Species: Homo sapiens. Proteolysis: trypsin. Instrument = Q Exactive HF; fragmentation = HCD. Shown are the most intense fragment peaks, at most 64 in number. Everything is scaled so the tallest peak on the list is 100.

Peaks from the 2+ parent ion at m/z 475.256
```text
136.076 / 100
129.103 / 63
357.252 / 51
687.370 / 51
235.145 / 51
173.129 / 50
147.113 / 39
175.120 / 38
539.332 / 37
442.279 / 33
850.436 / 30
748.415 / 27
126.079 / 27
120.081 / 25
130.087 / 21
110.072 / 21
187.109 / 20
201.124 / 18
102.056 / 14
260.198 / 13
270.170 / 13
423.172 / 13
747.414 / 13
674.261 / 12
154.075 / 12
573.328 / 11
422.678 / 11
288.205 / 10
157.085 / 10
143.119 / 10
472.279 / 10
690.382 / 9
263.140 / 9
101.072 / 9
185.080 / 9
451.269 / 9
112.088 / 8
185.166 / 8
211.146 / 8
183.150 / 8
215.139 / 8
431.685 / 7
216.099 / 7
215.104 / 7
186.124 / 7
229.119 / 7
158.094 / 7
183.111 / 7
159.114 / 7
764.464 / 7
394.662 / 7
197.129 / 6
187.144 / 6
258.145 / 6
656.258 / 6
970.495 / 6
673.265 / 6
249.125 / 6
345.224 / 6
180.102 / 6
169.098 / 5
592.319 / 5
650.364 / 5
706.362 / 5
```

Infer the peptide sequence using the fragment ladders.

Neutral precursor mass: 948.497 Da, from m/z 475.256 at charge 2+.

y series (read from the C-terminus; start 19.018, water plus a proton):
y1 147.113: +128.095 = K
y2 260.198: +113.085 = L/I
y3 357.252: +97.054 = P
y4 472.279: +115.027 = D
y5 573.328: +101.049 = T
y6 687.370: +114.042 = N
y7 850.436: +163.066 = Y
Between the last y ion and the whole peptide (MH+): 99.07 = V

It matches VYNTDPLK, which is 948.492 Da by calculation. Note that the steps do not separate L from I.

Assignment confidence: firm, 99%
Fragment matches:
- y1, 147.113
- y2, 260.198
- y3, 357.252
- y4, 472.279
- y5, 573.328
- y6, 687.370
- y7, 850.436
- b2, 263.140
- y1-H2O, 129.103
- y1-NH3, 130.087
- a2, 235.145
- immonium Y, 136.076